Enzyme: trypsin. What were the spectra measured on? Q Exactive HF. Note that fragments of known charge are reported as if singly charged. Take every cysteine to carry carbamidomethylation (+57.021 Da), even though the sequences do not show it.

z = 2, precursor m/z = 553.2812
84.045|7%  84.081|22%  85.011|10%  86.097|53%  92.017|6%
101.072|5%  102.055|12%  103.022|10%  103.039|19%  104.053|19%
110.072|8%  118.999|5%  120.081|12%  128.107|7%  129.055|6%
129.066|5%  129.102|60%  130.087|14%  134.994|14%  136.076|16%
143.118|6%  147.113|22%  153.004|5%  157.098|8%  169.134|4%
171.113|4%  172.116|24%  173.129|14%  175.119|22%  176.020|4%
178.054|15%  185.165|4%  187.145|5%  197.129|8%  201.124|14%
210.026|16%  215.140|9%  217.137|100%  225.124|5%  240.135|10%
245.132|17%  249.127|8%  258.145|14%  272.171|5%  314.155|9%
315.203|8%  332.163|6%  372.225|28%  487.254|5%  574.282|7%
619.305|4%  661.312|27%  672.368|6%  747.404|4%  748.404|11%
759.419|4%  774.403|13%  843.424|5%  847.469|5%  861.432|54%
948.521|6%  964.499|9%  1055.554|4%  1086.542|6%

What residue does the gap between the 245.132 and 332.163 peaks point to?
For a gap of 87.031, the match is serine (S), with residue mass 87.032.

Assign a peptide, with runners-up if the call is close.
#1 MISISSDGPAK, secure

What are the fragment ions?
147.113: y1, 315.203: y3, 372.225: y4, 487.254: y5, 574.282: y6, 661.312: y7, 774.403: y8, 861.432: y9, 245.132: b2, 332.163: b3, 619.305: b6, 129.102: y1-H2O, 130.087: y1-NH3, 201.124: y2-NH3, 843.424: y9-H2O, 314.155: b3-H2O, 217.137: a2, 84.081: imm. K-NH3, 86.097: imm. L/I, 104.053: imm. M

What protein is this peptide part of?
AMP deaminase (AMD1, P15274, Saccharomyces cerevisiae), residues 306 to 316.

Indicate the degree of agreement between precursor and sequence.
The calculated m/z equals 553.2815; accordingly, the error equals -0.6 ppm.